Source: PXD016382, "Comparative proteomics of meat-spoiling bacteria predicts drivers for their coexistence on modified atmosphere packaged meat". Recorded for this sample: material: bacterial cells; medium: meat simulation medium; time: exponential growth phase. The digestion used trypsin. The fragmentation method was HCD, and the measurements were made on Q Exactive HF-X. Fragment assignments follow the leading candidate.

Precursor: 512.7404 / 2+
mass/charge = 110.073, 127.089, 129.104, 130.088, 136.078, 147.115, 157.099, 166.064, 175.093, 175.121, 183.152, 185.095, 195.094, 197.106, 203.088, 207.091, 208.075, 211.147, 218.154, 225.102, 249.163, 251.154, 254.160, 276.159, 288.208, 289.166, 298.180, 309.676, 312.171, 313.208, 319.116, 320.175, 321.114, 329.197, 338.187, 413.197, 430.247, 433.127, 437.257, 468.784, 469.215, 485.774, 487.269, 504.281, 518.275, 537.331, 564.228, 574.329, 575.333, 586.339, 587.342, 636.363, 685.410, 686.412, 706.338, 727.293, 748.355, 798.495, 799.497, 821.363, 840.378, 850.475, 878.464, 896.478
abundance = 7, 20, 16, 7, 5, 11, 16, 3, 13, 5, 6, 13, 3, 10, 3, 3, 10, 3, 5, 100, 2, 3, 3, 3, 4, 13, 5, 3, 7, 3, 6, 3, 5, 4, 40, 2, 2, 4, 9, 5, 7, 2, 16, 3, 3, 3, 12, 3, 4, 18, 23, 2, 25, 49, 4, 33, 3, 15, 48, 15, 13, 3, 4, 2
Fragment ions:
175.121: y1
289.166: y2
564.228: y4
727.293: y5
840.378: y6
469.215: y7^2
185.095: b2
298.180: b3
157.099: a2
136.078: Imm-Y
Peptide: SPIYC[Carbamidomethyl]DNR
Est. probability: 90%
Molecular formula: C42H65N13O15S
Precursor mass error: +21.3 ppm
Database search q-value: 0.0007
Precursor neutral mass: 1023.466 Da
Residues whose order the peaks leave open: C5-D6
Probably mixed in: SHIVVGTPGR/2 at m/z 511.80, with b2 225.102, y3 329.197, b3 338.187, y4 430.247, b4 437.257, y5 487.269, y6 586.339, y7 685.410, y8 798.495